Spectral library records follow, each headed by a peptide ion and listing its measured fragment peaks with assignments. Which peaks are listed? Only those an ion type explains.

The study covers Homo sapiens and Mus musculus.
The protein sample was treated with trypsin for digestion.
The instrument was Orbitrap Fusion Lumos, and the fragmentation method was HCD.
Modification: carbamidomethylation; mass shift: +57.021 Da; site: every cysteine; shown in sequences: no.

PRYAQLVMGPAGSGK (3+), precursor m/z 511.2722
147.113: 167 y1, 226.119: 56 internal GPA, 258.643: 110 y6^2, 308.664: 324 b5^2, 348.188: 106 y4, 356.693: 72 b6-NH3^2,
365.206: 177 b6^2, 419.225: 60 y5, 516.278: 334 y6, 573.299: 613 y7, 616.320: 520 b5, 701.409: 201 a6,
704.339: 999 y8, 729.404: 900 b6, 800.478: 72 a7, 803.407: 143 y9, 828.472: 323 b7
Estimated confidence: very high, 99%

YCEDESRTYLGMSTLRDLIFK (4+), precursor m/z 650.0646
147.113: 181 y1, 294.181: 239 y2, 296.106: 96 a2, 324.101: 272 b2, 520.350: 59 y4, 609.299: 56 y20^4,
609.550: 73 y20^4 M+1, 634.349: 129 y16^3, 640.854: 76 y11^2, 641.355: 83 y11^2 M+1, 677.363: 143 y17^3, 697.398: 83 y12^2,
715.705: 171 y18^3, 716.040: 297 y18^3 M+1, 758.719: 999 y19^3, 812.063: 773 y20^3, 1095.993: 46 b18^2, 1096.490: 80 b18^2 M+1,
1152.541: 40 b19^2, 1153.036: 88 b19^2 M+1
Estimated confidence: very high, 99%

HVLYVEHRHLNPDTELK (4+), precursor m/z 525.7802
147.113: 319 y1, 209.140: 563 a2, 237.135: 577 b2, 260.197: 632 y2, 332.209: 173 b3-H2O, 350.219: 177 b3,
351.688: 477 y6^2, 391.210: 120 b9^3, 428.905: 98 b10^3, 443.178: 193 internal PDTE, 453.910: 177 y11^3, 466.919: 942 b11^3,
490.288: 303 y4, 513.283: 362 b4, 517.781: 141 b8^2, 521.283: 77 p-H2O^4, 521.526: 333 p-NH3^4, 521.776: 425 p-NH3^4 M+1,
537.612: 372 b13^3, 556.262: 84 internal PDTEL, 571.295: 127 b14^3, 586.310: 508 b9^2, 605.314: 253 y5, 611.832: 84 y10^2,
612.348: 201 b5, 614.309: 245 b15^3, 614.643: 317 b15^3 M+1, 621.996: 242 y15^3, 622.330: 319 y15^3 M+1, 642.853: 151 b10^2,
655.019: 131 y16^3, 655.353: 183 y16^3 M+1, 680.361: 304 y11^2, 699.874: 663 b11^2, 702.368: 999 y6, 741.394: 174 b6,
744.882: 192 y12^2, 794.411: 142 y13^2, 805.914: 114 b13^2, 816.410: 156 y7, 847.432: 118 b14-H2O^2, 875.948: 122 y14^2,
876.449: 148 y14^2 M+1, 920.958: 219 b15^2
Estimated confidence: very high, 99%

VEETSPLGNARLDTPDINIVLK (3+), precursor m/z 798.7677
147.113: 101 y1, 185.092: 40 internal SP, 201.123: 420 a2, 213.087: 50 internal PD, 229.119: 460 b2, 231.098: 45 internal ET,
259.092: 47 internal EE, 260.197: 117 y2, 358.161: 131 b3, 359.266: 86 y3, 528.231: 69 b5-H2O, 699.478: 70 y6,
819.963: 187 y15^2, 876.504: 61 y16^2, 911.555: 97 y8, 916.517: 52 y17-NH3^2, 925.031: 999 y17^2, 968.546: 462 y18^2,
1012.602: 98 y9, 1019.071: 377 y19^2, 1074.585: 97 y20-H2O^2, 1083.592: 546 y20^2, 1139.608: 60 y21-NH3^2, 1148.113: 104 y21^2,
1154.588: 43 b11
Estimated confidence: very high, 99%

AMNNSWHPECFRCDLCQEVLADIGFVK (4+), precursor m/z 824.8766
147.113: 134 y1, 159.092: 143 Imm-W, 175.090: 521 a2, 203.085: 165 b2, 246.181: 104 y2, 258.109: 87 internal QE,
450.272: 255 y4, 563.356: 352 y5, 678.383: 294 y6, 749.419: 758 y7, 841.343: 223 b7, 862.504: 999 y8,
959.893: 141 b15^2, 961.572: 405 y9, 1039.910: 126 b16^2, 1040.409: 236 b16^2 M+1, 1090.615: 180 y10, 1103.936: 124 b17^2,
1104.439: 273 b17^2 M+1, 1168.458: 379 b18^2, 1168.960: 827 b18^2 M+1, 1217.992: 111 b19^2, 1218.494: 201 b19^2 M+1, 1228.576: 159 y20^2,
1229.075: 331 y20^2 M+1
Estimated confidence: very high, 99%